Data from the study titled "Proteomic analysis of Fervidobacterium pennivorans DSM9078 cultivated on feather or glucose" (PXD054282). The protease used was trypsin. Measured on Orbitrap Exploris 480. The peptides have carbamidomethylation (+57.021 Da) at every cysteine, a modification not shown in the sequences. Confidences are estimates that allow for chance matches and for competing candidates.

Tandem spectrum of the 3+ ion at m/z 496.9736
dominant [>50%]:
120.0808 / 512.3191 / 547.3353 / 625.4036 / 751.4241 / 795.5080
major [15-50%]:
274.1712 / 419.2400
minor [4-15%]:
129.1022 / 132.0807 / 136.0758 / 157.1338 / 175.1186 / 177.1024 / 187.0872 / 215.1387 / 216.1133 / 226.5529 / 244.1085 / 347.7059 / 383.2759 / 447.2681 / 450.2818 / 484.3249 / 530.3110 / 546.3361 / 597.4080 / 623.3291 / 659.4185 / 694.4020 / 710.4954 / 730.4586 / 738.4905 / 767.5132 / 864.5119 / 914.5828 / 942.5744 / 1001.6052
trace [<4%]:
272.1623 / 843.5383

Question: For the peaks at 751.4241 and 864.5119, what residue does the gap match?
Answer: They sit 113.0878 apart, and that matches leucine or isoleucine (L/I) (residue mass 113.0841).

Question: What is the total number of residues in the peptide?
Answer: It has 12 residues.

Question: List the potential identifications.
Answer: RLLELLGFPFRK, confident, 99%

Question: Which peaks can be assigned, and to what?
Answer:
450.2818	y3
547.3353	y4
274.1712	y4^2
694.4020	y5
347.7059	y5^2
751.4241	y6
864.5119	y7
383.2759	b3
512.3191	b4
625.4036	b5
738.4905	b6
795.5080	b7
942.5744	b8
129.1022	y1-H2O
530.3110	y4-NH3
484.3249	a4
597.4080	a5
710.4954	a6
767.5132	a7
120.0808	F immonium
Likely also present: GWELSAIAIVSGRK (3+, m/z 496.28): b2 244.1085, y4 447.2681, y5 546.3361, y6 659.4185, y7 730.4586, y8 843.5383, y9 914.5828, y10 1001.6052